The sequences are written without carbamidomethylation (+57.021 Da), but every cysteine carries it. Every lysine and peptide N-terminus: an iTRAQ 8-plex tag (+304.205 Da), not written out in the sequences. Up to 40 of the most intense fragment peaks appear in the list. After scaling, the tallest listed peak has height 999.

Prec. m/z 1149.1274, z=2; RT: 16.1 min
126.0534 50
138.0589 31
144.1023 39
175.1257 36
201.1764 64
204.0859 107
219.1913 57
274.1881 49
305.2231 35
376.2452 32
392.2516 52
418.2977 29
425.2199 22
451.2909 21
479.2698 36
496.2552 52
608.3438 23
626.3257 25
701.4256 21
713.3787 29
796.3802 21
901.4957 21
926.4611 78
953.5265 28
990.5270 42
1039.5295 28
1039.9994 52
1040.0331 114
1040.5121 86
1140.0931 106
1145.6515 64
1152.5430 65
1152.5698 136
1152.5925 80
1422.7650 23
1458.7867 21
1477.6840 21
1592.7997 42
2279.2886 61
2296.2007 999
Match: SSFSKPESLTEAYSR - almost certain, 99%
Mods: only the fixed ones
Chemical formula: C87[13C]14H161N25[15N]2O33
Mass error: +10.5 ppm
Matched intensity: 17%
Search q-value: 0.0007
Identified fragments: [(392.2516, "b1"), (425.2199, "y3"), (479.2698, "b2"), (496.2552, "y4"), (608.3438, "b3-H2O"), (713.3787, "b4"), (901.4957, "b11++"), (926.4611, "y8"), (1140.0931, "p-H2O++"), (1152.5430, "y10"), (1458.7867, "b8")]

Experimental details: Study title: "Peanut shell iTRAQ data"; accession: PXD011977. The sample derives from Arachis hypogaea. Recorded for this sample: run type: fraction series; material: shell; extract: high-pH reversed-phase peptide fraction; itraq channels: mixed treatment conditions. Enzyme: trypsin. Spectra were acquired on TripleTOF 5600.